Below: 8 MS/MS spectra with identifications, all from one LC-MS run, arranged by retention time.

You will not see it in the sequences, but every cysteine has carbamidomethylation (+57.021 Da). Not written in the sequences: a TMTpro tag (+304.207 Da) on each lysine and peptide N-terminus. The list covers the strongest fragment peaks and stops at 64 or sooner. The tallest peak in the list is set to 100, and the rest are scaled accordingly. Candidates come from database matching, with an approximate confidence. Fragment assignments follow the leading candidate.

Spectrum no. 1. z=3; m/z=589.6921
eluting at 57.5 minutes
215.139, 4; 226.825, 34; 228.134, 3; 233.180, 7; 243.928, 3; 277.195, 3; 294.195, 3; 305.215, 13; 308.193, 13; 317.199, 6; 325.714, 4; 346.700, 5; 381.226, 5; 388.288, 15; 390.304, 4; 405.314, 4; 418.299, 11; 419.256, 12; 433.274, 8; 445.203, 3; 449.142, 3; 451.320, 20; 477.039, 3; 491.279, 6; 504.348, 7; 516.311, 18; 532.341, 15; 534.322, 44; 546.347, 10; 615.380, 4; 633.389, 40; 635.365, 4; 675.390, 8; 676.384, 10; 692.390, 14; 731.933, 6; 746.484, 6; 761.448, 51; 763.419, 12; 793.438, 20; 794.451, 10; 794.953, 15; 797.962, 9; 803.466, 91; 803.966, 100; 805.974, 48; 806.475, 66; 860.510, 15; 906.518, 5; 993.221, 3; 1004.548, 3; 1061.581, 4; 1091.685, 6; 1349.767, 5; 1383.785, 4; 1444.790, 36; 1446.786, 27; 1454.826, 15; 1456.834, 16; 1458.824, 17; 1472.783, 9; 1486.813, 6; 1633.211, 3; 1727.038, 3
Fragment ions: 305.22 = tag ion | 390.30 = a1 | 418.30 = b1 | 546.35 = y7²⁺ | 675.39 = y9²⁺ | 676.38 = b3 | 746.48 = y4-NH3 | 763.42 = b4 | 1061.58 = b7 | 1091.69 = y7 | 1349.77 = y9
Proposed sequence: LEESLQGVKR
Posterior probability: 90%
Mass error: -0.1 ppm

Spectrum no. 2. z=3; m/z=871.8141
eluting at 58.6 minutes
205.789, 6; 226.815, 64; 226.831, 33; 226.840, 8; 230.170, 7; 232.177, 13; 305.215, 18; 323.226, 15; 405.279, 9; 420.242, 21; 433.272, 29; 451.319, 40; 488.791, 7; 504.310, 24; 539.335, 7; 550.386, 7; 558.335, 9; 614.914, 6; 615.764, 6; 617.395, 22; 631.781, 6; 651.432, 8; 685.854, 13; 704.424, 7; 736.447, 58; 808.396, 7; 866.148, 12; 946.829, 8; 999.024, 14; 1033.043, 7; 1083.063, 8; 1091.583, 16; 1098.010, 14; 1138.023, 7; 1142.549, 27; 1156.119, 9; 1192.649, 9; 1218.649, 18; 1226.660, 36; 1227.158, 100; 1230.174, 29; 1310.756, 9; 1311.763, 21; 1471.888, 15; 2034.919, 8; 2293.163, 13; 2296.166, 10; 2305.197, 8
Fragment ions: 305.22 = tag ion | 405.28 = a1 | 433.27 = b1 | 451.32 = y1 | 504.31 = b2 | 550.39 = y2 | 617.40 = b3 | 651.43 = y3 | 704.42 = b4 | 736.45 = y11²⁺ | 999.02 = y15²⁺ | 1142.55 = b7 | 1471.89 = y11
Proposed sequence: QAISYCDARPAPLTNTVK
Posterior probability: 90%
Mass error: -1.4 ppm

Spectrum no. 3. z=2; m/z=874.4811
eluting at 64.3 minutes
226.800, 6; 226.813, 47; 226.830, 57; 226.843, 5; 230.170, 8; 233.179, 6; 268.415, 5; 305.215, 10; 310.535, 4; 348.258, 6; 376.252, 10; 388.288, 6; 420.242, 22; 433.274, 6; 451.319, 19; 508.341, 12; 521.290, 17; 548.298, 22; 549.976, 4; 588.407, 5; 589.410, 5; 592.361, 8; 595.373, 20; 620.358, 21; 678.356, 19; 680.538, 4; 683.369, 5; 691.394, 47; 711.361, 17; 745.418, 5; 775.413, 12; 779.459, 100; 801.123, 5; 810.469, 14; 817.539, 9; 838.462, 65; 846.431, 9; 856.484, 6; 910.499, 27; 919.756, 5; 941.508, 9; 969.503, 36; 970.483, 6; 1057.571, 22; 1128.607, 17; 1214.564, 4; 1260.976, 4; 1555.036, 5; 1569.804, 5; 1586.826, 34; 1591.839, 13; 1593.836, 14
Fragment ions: 305.22 = tag ion | 420.24 = b1 | 451.32 = y1 | 508.34 = y2 | 521.29 = b2 | 592.36 = a3 | 595.37 = y3 | 620.36 = b3 | 691.39 = b4 | 779.46 = y5 | 810.47 = a5 | 838.46 = b5 | 910.50 = y6 | 941.51 = a6 | 969.50 = b6 | 1057.57 = y7 | 1128.61 = y8
Proposed sequence: DTVAFMPSSGK
Posterior probability: 99%
Mass error: +0.3 ppm

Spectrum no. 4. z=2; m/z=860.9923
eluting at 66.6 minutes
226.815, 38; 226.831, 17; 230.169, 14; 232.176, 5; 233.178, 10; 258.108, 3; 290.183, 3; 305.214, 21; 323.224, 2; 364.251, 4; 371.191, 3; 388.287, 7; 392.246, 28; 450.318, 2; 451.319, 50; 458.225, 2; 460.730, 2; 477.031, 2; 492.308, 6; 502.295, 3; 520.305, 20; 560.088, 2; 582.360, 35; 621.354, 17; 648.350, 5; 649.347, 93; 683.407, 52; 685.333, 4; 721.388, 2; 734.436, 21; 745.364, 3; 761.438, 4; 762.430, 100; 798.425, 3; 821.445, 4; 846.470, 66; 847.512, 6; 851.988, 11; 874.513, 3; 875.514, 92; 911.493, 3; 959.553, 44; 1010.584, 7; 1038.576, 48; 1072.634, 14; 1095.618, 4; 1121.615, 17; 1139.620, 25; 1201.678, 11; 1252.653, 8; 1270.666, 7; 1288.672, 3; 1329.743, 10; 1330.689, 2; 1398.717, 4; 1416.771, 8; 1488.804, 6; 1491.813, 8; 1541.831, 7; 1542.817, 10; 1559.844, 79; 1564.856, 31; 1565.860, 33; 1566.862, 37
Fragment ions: 258.11 = int QE | 305.21 = tag ion | 364.25 = a1 | 371.19 = int QEI | 392.25 = b1 | 451.32 = y1 | 492.31 = a2 | 502.30 = b2-H2O | 520.31 = b2 | 582.36 = y2 | 621.35 = a3 | 649.35 = b3 | 683.41 = y3 | 734.44 = a4 | 762.43 = b4 | 846.47 = y4 | 851.99 = prec-H2O²⁺ | 875.51 = b5 | 959.55 = y5 | 1010.58 = a6 | 1038.58 = b6 | 1072.63 = y6 | 1121.62 = b7-H2O | 1139.62 = b7 | 1201.68 = y7 | 1252.65 = b8-H2O | 1270.67 = b8 | 1329.74 = y8
Proposed sequence: SQEIIYTMK
Posterior probability: 99%
Mass error: -1.5 ppm

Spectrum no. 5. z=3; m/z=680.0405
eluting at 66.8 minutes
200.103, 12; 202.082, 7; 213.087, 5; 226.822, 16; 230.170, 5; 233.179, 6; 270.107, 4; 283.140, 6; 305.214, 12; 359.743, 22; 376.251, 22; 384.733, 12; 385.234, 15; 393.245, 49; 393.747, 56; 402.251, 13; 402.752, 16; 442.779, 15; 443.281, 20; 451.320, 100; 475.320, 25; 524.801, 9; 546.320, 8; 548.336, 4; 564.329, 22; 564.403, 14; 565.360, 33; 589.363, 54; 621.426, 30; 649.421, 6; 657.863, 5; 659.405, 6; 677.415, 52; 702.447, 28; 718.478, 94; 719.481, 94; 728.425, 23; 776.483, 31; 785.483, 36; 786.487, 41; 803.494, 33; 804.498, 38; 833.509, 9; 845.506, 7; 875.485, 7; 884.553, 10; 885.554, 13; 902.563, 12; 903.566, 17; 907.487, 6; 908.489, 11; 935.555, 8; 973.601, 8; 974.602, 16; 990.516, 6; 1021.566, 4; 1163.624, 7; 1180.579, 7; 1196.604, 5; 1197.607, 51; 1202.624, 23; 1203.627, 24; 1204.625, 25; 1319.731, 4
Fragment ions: 305.21 = tag ion | 451.32 = y1 | 546.32 = b3-H2O | 548.34 = y2-NH3 | 564.33 = b3 | 565.36 = y2 | 649.42 = a4 | 659.41 = b4-H2O | 677.42 = b4 | 728.43 = y3 | 776.48 = b5 | 845.51 = b6-H2O | 875.49 = y4 | 990.52 = y5 | 1163.62 = b9
Proposed sequence: SATLVSNADFYNK
Posterior probability: 99%
Mass error: -1.5 ppm
Looks chimeric with: AVNLTVAQTDPGIK (3+), giving 475.32 = b2 | 564.40 = y2 | 589.36 = b3 | 621.43 = y3 | 702.45 = b4 | 718.48 = y4 | 803.49 = b5 | 833.51 = y5 | 902.56 = b6 | 973.60 = b7

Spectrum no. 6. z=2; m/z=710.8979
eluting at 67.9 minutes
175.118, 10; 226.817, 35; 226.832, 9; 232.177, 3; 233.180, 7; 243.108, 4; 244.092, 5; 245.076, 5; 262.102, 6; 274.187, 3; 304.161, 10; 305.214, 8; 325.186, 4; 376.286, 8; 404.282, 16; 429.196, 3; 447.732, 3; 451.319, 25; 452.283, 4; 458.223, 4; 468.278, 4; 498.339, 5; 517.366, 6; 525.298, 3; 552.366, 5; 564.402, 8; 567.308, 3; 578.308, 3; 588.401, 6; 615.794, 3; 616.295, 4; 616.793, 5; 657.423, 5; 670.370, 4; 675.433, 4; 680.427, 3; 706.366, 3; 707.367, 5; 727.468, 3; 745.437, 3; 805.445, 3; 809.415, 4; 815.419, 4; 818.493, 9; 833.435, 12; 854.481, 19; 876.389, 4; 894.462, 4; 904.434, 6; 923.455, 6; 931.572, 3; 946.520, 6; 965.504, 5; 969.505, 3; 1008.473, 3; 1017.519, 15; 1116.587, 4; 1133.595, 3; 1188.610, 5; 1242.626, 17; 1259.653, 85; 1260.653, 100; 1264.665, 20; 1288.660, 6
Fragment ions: 175.12 = y1 | 305.21 = tag ion | 452.28 = b1 | 498.34 = y4 | 567.31 = b2 | 809.42 = b5 | 854.48 = y8 | 923.46 = b6 | 969.51 = y9 | 1133.60 = b8
Proposed sequence: FDAGNNPLLR
Posterior probability: 90%
Mass error: +1.2 ppm

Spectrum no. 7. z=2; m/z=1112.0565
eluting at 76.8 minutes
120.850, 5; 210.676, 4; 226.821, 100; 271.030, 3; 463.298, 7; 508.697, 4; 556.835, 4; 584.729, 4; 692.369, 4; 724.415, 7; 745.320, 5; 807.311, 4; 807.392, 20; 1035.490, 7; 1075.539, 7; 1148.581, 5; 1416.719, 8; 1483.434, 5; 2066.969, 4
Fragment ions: 463.30 = a1 | 692.37 = b3 | 724.42 = y4 | 807.39 = b4 | 1035.49 = b6 | 1075.54 = y7 | 1148.58 = b7 | 1416.72 = y10
Proposed sequence: WSNDPMIMGYSEGK
Posterior probability: 90%
Mass error: -0.6 ppm

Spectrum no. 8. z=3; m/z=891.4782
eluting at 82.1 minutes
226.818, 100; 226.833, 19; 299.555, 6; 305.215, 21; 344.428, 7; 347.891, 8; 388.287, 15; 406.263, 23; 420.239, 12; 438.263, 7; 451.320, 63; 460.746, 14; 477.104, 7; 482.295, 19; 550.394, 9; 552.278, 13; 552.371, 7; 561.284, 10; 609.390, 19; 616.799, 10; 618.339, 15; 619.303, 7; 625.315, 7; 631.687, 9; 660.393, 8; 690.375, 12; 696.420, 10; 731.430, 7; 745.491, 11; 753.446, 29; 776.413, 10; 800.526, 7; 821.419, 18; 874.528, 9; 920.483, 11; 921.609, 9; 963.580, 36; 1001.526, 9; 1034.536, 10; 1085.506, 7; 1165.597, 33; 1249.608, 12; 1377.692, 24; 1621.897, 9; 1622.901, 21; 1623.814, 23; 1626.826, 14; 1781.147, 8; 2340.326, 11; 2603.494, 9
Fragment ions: 305.22 = tag ion | 420.24 = b1 | 451.32 = y1 | 482.30 = y7²⁺ | 552.37 = y2 | 609.39 = y3 | 690.38 = b4 | 696.42 = y4 | 753.45 = y5 | 821.42 = b5 | 920.48 = b6 | 963.58 = y7 | 1034.54 = b7 | 1249.61 = b10 | 1621.90 = y14-NH3
Proposed sequence: DGVNMVNSAGVFDVPIGSGTK
Posterior probability: 99%
Mass error: -0.3 ppm

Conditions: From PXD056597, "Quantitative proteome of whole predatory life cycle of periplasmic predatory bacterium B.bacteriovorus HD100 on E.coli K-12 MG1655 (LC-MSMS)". The biological material was derived from Bdellovibrio bacteriovorus HD100. Conditions of this sample: strain: HD100 and K-12 MG1655; material: cell pellet; genotype: wild type; medium: Ca/HEPES buffer. Protease: trypsin. Run on Orbitrap Fusion Lumos.